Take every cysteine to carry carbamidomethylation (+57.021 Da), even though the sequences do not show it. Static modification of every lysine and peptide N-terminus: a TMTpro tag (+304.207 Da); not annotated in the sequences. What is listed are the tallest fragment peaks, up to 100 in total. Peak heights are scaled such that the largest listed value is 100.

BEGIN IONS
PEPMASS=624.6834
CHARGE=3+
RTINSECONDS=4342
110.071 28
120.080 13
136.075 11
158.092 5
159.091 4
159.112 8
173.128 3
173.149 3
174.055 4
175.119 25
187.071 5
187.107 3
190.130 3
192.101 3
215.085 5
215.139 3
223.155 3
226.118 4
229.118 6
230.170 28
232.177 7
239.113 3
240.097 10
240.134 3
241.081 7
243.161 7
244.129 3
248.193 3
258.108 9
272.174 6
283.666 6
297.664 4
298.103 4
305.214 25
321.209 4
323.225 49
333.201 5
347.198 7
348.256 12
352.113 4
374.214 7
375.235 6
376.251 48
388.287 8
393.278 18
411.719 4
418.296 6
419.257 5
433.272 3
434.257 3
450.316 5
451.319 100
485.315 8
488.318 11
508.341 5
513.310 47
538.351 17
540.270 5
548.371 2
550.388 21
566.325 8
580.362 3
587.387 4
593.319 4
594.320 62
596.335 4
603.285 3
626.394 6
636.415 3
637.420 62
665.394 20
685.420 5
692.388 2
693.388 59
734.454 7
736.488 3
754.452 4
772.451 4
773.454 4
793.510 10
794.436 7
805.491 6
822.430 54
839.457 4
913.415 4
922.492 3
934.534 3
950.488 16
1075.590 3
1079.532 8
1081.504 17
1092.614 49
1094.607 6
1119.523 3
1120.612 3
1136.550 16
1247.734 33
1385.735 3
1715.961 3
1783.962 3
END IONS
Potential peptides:
* AW(diox)VEQEGVSVK, 90%
PTMs: dioxidation on W2
Molecular formula: C71[13C]14H136N16[15N]4O26
Monoisotopic mass: 1871.0286 Da
Peak annotations: 451.32: y1, 550.39: y2, 637.42: y3, 736.49: y4, 793.51: y5, 376.25: b1, 594.32: b2, 693.39: b3, 822.43: b4, 950.49: b5, 1079.53: b6, 1136.55: b7, 1119.52: b7-NH3, 348.26: a1, 566.33: a2, 665.39: a3, 794.44: a4, 922.49: a5, 159.11: internal VS-CO, 187.07: internal EG, 187.11: internal VS, 226.12: internal GVS-H2O, 229.12: internal VE, 240.10: internal EQ-H2O, 244.13: internal GVS, 258.11: internal EQ, 159.09: immonium W, 305.21: intact tag

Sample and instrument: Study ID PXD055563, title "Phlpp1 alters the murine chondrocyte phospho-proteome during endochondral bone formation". Sample from Mus musculus. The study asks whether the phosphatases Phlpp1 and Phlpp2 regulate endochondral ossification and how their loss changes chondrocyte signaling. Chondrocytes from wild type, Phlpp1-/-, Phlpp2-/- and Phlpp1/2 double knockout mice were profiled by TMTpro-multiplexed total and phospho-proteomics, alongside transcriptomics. Recorded for this sample: material: chondrocytes; extract: total protein (unenriched); fraction: 02. Digestion protease: trypsin. Tandem mass spectra were obtained on Orbitrap Fusion Lumos.